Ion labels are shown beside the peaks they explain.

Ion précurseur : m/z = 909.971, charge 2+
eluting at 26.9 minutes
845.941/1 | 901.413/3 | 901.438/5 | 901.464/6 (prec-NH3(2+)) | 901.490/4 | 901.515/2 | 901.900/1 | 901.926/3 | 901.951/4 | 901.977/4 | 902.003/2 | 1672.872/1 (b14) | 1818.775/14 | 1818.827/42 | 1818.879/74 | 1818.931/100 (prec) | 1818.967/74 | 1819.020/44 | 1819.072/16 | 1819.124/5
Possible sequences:
1. NGRVYFVNHNTRITQ: 0.60
Observed mass: 1817.927 Da

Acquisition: Sample organism: Homo sapiens. The sample: strain: C1R.B*07:02; material: B-lymphoblastoid cells; genotype: transfected with HLA-B*07:02; treatment: uninfected; extract: HLA class I peptides immunopurified with W6/32 antibody; fraction: pool 3. Protease digestion: not performed. MS instrument: Q Exactive.